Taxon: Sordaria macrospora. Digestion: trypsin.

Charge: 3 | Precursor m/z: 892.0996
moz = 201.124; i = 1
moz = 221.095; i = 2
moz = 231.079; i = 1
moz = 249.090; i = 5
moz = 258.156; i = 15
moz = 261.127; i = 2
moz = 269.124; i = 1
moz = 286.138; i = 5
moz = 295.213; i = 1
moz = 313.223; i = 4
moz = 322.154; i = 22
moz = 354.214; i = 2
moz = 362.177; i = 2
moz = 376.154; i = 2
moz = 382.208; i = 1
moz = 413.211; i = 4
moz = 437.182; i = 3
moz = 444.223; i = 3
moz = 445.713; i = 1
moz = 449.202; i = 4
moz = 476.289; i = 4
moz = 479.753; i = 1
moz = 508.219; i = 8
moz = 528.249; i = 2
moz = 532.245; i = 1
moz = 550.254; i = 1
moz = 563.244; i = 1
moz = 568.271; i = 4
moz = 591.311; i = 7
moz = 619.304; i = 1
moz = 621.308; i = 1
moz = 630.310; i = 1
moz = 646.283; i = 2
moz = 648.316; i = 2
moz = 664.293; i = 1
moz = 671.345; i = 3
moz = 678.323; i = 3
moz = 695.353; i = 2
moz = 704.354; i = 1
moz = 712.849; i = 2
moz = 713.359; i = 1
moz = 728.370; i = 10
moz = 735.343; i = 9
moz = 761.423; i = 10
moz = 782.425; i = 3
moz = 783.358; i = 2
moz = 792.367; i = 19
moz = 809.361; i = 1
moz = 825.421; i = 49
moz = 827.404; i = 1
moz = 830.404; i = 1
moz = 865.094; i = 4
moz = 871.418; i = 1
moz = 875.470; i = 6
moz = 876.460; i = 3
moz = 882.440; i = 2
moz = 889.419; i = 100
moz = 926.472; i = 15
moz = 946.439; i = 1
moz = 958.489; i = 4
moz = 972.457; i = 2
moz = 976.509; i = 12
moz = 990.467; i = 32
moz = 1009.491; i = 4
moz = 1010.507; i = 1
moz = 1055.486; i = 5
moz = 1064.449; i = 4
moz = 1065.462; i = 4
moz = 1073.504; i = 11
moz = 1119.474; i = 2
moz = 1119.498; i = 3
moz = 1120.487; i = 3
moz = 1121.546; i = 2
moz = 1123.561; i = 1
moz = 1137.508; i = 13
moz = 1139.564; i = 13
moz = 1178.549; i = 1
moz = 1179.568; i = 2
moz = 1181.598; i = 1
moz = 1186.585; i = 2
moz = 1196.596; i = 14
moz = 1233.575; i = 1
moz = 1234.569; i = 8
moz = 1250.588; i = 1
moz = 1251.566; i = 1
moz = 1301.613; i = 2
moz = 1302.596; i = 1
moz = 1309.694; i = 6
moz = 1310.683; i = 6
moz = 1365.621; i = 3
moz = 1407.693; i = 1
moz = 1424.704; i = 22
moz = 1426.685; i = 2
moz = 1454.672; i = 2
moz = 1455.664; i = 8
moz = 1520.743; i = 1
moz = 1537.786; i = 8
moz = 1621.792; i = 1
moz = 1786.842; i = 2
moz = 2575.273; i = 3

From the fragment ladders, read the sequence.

The precursor is at m/z 892.0996, its charge is 3+, and its neutral mass is 2673.277 Da.

Series: y; read from: C-terminus; start: water plus a proton (19.018):
y2 322.154: +303.136 = possibly M(+15.99) + R
y3 437.182: +115.028 = D
y4 508.219: +71.037 = A
y5 621.308: +113.089 = L/I
y6 678.323: +57.015 = G
y7 735.343: +57.020 = G
y8 792.367: +57.024 = G
y9 889.419: +97.052 = P
y10 990.467: +101.048 = T
y11 1137.508: +147.041 = M(+15.99)
y12 1250.588: +113.080 = L/I
y13 1365.621: +115.033 = D
Last y -> MH+ (whole peptide): 1308.66 = an unassigned stretch

b series, N-terminal end first, starting from the mass of a proton (1.007):
b ion 313.223: +312.216 = a mass that would fit R + R
b ion 476.289: +163.066 = Y
b ion 591.311: +115.022 = D
b ion 761.423: +170.112 = possibly A + V, or G + L/I
b ion 875.470: +114.047 = N
b ion 976.509: +101.039 = T
b ion 1139.564: +163.055 = Y
b ion 1196.596: +57.032 = G
b ion 1309.694: +113.098 = L/I
b ion 1424.704: +115.010 = D
b ion 1537.786: +113.082 = L/I

These steps get as far as [312.216 Da]YD[170.112 Da]NTYGLDLM[Oxidation]TPGGGLAD[303.136 Da], leaving the gaps open. L stands for leucine or isoleucine, which have the same mass.

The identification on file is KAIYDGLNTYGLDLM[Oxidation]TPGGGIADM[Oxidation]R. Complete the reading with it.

312.216 = KAI (calculated 312.216)
170.112 = GL (calculated 170.106)
303.136 = M[Oxidation]R (calculated 303.137)
Whole peptide: calculated 2673.278 Da, measured 2673.277.

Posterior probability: 99%
Assignments:
y9 889.419
y9-CH4SO 825.421
y10 990.467
b13 1424.704
y2 322.154
y8 792.367
y10-CH4SO 926.472
y2-CH4SO 258.156
b11 1196.596
b10 1139.564
y11 1137.508
b9 976.509
y11-CH4SO 1073.504
b7 761.423
y8-CH4SO 728.370
y7 735.343
y4 508.219
b14 1537.786
b5 591.311
b8 875.470
b12 1309.694
internal DGL 286.138
internal M[Oxidation]T 249.090
b3 313.223
b4 476.289
internal IYDG 449.202
b9-H2O 958.489
y7-CH4SO 671.345
y3 437.182
y13 1365.621
y6 678.323
y4-CH4SO 444.223
y11-H2O 1119.498
y11-NH3 1120.487
internal LM[Oxidation] 261.127
internal M[Oxidation]T-CO 221.095
y10-H2O 972.457
b13(2+) 712.849
y12-CH4SO 1186.585
internal DLM[Oxidation] 376.154
internal LM[Oxidation]T 362.177
y13-CH4SO 1301.613
b11-NH3 1179.568
b3-H2O 295.213
y5 621.308
internal PGGG 269.124
internal PGGGI 382.208
b13-NH3 1407.693
y12 1250.588
y12-NH3 1233.575
y9-H2O 871.418
internal M[Oxidation]T-H2O 231.079
b14-NH3 1520.743
b9-H2O(2+) 479.753